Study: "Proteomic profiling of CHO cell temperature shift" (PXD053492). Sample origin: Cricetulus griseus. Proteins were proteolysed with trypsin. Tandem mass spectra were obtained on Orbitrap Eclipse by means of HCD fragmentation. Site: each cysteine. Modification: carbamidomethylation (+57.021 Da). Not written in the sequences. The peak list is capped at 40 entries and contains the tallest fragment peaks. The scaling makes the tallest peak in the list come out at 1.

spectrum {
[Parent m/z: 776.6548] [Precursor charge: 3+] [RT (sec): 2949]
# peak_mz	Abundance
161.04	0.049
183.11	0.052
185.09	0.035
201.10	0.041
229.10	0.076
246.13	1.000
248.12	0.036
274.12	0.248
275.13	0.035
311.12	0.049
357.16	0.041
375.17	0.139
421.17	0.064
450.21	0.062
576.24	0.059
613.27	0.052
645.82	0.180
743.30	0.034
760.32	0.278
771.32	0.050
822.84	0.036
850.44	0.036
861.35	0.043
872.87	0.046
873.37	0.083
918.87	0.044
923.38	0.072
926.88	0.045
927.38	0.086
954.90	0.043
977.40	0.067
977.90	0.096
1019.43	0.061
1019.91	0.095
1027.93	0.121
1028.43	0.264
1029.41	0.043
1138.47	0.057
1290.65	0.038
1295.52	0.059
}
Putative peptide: CLTTNQYDGHNTYPSHQYE (0.90)
Formula: C99H138N28O36S; Theoretical neutral mass: 2326.9549 Da; Intensity explained: 73%; Backbone bonds with an ion: 8 of 18; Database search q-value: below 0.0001; Protein: Flavin reductase (NADPH) (Blvrb, A0A8C2MZH1); Location: 188-206; Organism: Cricetulus griseus; Residues the ladder does not order: C1-L2, N5-H10, N11-T12, P14-S15, H16-Q17, Y18-E19
Peak labels:
185.09: int. PS
246.13: a(2)
274.12: b(2)
311.12: y(2)
357.16: b(3)-18
375.17: b(3)
421.17: y(3)-18
450.21: int. PSHQ
576.24: y(4)
613.27: int. PSHQY
743.30: y(6)-17
760.32: y(6)
861.35: y(14)-17^2
923.38: y(7)
926.88: y(15)^2
927.38: y(15)^2 13C
977.40: y(16)^2
977.90: y(16)^2 13C
1027.93: y(17)^2
1028.43: y(17)^2 13C
1138.47: y(9)